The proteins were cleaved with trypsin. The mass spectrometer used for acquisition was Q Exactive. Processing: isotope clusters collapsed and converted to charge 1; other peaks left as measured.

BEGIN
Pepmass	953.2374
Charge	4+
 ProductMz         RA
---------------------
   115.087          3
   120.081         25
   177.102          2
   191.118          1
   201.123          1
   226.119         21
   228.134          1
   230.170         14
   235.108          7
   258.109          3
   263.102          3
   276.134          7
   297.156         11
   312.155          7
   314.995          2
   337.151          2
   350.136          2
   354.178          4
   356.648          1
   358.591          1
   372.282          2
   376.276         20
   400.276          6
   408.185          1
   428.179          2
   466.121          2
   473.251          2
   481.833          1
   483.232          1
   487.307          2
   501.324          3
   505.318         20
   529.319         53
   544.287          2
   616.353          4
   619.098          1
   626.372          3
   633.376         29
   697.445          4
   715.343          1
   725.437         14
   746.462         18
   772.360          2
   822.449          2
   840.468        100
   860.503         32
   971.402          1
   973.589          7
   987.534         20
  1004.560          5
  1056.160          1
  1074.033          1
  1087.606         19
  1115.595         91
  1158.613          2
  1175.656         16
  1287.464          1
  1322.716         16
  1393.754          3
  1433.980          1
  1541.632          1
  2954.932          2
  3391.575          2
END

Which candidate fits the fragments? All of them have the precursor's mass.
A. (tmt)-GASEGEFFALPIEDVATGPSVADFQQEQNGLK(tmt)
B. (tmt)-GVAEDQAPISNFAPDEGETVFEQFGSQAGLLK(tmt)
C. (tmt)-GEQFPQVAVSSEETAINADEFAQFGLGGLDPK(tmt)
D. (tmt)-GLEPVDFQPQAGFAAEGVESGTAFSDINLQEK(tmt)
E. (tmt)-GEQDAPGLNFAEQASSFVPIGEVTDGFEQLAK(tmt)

(tmt)-GLEPVDFQPQAGFAAEGVESGTAFSDINLQEK(tmt), candidate D. In terms of matched b and y ions, the counts are 1 for A, 1 for B, 2 for C, 16 for D and 2 for E.

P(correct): 0.99
Fragment assignments:
  120.081 immonium F
  226.119 QP internal
  228.134 IN internal
  230.170 whole tag
  235.108 FS internal
  258.109 QE internal
  263.102 DF internal
  276.134 FQ internal
  297.156 PQA internal
  312.155 PVD internal
  350.136 FSD internal
  354.178 QPQ internal
  372.282 a2
  376.276 y1
  400.276 b2
  487.307 y2-H2O
  501.324 a3
  505.318 y2
  529.319 b3
  616.353 y3-NH3
  626.372 b4
  633.376 y3
  697.445 a5
  725.437 b5
  746.462 y4
  822.449 b6-H2O
  840.468 b6
  860.503 y5
  973.589 y6
  987.534 b7
  1087.606 a8
  1115.595 b8
  1158.613 y8-NH3
  1175.656 y8
  1322.716 y9
  1393.754 y10